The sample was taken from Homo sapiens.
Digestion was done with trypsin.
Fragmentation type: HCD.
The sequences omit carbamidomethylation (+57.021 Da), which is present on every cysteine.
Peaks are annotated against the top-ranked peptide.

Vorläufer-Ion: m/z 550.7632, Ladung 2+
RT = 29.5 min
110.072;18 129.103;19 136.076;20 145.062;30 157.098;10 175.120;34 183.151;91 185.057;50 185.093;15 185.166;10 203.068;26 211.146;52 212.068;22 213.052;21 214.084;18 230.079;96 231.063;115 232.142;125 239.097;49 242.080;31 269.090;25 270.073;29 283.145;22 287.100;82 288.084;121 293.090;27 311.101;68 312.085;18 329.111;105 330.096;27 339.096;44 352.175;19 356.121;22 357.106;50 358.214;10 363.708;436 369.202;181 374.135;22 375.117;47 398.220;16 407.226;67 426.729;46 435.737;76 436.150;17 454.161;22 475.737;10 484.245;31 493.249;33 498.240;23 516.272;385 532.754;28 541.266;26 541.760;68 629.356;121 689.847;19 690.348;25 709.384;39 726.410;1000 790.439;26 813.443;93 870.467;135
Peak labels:
- 175.12: y1 +R
- 232.14: y2 +G
- 369.20: y3 +H
- 516.27: y4 +F
- 629.36: y5 +I
- 726.41: y6 +P
- 363.71: y6^2+
- 813.44: y7 +S
- 407.23: y7^2+
- 870.47: y8 +G
- 435.74: y8^2+
- 493.25: y9^2+ +N(deam)
- 231.06: b2 +DN(deam)
- 288.08: b3 +G
- 375.12: b4 +S
- 352.18: y3-NH3
- 709.38: y6-NH3
- 398.22: y7-H2O^2+
- 426.73: y8-H2O^2+
- 484.25: y9-H2O^2+
- 213.05: b2-H2O
- 270.07: b3-H2O
- 357.11: b4-H2O
- 454.16: b5-H2O
- 203.07: a2
- 541.76: precursor-H2O^2+
- 145.06: int. GS
- 157.10: int. SP-CO
- 183.15: int. PI-CO
- 185.09: int. SP
- 211.15: int. PI
- 358.21: int. PIF
- 110.07: H immonium
Match: DN(deam)GSPIFHGR, near certain
Mods: deamidation on N2; Precursor mass error: +6.5 ppm; Explained intensity: 79%; Bonds covered: 9 of 9